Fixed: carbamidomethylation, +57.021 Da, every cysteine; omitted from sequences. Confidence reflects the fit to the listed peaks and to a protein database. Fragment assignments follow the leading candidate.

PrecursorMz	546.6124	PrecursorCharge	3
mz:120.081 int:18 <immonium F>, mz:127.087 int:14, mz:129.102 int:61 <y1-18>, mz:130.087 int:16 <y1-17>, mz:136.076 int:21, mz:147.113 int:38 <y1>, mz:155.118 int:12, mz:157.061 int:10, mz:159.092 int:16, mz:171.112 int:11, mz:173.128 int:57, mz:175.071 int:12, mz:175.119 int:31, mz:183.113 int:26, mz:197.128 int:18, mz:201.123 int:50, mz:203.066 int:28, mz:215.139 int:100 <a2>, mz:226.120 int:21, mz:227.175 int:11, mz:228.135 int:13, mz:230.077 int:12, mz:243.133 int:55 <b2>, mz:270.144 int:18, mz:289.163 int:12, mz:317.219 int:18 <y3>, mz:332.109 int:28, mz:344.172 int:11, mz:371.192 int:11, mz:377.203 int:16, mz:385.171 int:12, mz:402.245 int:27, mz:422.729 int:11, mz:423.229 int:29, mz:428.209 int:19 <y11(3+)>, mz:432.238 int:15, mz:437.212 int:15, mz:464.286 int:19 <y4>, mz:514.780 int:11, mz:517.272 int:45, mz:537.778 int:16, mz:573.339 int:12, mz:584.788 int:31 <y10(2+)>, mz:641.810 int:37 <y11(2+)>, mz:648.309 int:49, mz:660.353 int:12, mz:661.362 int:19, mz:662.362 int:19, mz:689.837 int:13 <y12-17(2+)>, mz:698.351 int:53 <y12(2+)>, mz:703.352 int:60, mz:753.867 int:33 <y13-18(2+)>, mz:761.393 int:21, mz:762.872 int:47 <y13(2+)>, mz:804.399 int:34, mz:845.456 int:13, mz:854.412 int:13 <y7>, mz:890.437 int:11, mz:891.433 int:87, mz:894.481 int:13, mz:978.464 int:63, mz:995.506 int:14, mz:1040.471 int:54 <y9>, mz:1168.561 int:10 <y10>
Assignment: IELNKGECTEFGIK (prob. 99%)
Modified residues: only the fixed ones; Elemental formula: C71H116N18O24S; Theoretical neutral mass: 1636.8131 Da; Precursor mass error: +1.4 ppm; Share of listed intensity explained: 37%; Bonds covered: 9 of 13; Protein: MOSC domain-containing protein (PSYICH_LOCUS7848, A0A9P0CLJ0); Residues: 59-72; Protein's organism: Psylliodes chrysocephalus; Neutral mass: 1636.815 Da; Order not fixed by the main ion series: G6-E7, C8-E10, G12-I13

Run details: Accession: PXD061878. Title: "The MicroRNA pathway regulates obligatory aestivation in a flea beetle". Derived from Psylliodes chrysocephalus. The proteins had been digested by trypsin. Peptides were fragmented with HCD and the spectra were recorded on Q Exactive.